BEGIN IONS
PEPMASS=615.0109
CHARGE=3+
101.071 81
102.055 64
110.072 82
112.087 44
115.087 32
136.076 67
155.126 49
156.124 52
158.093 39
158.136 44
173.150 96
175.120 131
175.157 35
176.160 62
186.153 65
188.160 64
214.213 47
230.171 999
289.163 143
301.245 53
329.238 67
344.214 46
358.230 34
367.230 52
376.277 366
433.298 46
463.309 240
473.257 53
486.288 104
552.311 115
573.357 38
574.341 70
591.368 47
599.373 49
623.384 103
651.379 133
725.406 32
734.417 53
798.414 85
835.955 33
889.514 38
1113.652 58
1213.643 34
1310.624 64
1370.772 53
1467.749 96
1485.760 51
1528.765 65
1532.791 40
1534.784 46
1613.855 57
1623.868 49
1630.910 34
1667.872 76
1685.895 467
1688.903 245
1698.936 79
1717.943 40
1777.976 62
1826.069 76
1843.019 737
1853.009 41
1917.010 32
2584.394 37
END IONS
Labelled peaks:
- 376.277: y1
- 725.406: y4
- 1370.772: y8
- 344.214: b1
- 473.257: b2
- 1467.749: b9
- 1843.019: p
- 102.055: immonium E
- 230.171: tag ion
Putative peptide: (+229.16)-NESNK(+229.16)SSFDK(+229.16)
Assignment confidence: high
Precursor mass error: +0.9 ppm; Explained intensity: 37%; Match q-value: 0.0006; Protein's organism: Homo sapiens; Precursor neutral mass: 1842.011 Da

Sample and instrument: The analysed material came from Homo sapiens. Sample conditions: strain: iPSC line with NKX2-1 GFP and SFTPC tdTomato reporters; material: iPSC-derived alveolar epithelial type 2 cells; genotype: doxycycline-inducible KRAS G12D in AAVS1; extract: whole proteome; tmt mix: doxycycline vs vehicle. Proteins were digested with trypsin. The mass spectrometer was Q Exactive HF-X. Fragment peaks have been charge-reduced to 1+ wherever their charge could be determined.